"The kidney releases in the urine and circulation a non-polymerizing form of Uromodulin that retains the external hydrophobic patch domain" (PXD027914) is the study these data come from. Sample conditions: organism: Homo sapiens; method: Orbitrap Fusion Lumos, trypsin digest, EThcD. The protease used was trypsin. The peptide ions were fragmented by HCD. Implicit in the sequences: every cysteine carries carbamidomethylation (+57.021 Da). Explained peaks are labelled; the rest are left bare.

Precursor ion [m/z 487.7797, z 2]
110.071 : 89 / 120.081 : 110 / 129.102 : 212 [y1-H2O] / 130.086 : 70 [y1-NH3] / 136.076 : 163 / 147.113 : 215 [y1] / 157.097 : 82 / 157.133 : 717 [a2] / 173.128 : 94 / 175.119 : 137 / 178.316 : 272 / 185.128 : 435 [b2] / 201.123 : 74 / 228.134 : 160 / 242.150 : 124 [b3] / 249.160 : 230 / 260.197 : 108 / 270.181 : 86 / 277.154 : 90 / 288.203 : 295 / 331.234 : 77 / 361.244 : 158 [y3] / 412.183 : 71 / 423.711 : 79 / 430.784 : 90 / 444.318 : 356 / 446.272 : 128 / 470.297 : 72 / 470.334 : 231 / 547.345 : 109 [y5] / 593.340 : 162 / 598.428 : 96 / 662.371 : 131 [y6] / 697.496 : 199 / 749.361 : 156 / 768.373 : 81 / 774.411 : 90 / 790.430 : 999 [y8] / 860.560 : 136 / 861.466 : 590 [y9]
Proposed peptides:
* LAGADSVLTK | 0.98
Molecular formula: C42H75N11O15
Calculated monoisotopic mass: 973.5444 Da
Mass error: +0.4 ppm
Intensity explained: 48%
Backbone bonds with an ion: 7 of 9
Residues whose order the peaks leave open: S6-V7, L8-T9